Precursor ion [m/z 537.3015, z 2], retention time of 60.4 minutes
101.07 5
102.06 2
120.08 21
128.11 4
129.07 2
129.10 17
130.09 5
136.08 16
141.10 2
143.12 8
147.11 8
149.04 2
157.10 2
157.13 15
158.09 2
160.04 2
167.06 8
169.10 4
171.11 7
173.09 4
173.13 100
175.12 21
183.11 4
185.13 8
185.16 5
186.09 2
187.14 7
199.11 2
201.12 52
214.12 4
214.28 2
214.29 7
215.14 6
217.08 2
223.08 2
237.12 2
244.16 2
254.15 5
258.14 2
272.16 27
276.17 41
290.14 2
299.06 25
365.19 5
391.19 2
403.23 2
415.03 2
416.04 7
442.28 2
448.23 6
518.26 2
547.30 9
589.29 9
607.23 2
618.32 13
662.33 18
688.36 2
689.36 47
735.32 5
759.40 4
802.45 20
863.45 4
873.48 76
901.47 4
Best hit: TVAIANIDTR
Match confidence: 99%
Formula: C45H80N14O16
Monoisotopic mass: 1072.5877 Da
Assigned peaks: 143.12 -> internal VA-CO, 157.13 -> internal AI-CO, 158.09 -> y1-NH3, 171.11 -> internal VA, 173.13 -> a2, 175.12 -> y1, 183.11 -> b2-H2O, 185.13 -> internal AI, 186.09 -> internal AN, 201.12 -> b2, 217.08 -> internal DT, 244.16 -> a3, 254.15 -> b3-H2O, 272.16 -> b3, 276.17 -> y2, 391.19 -> y3, 618.32 -> y5, 689.36 -> y6, 802.45 -> y7, 873.48 -> y8

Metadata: The proteins were cleaved with trypsin. Recorded on Q Exactive HF.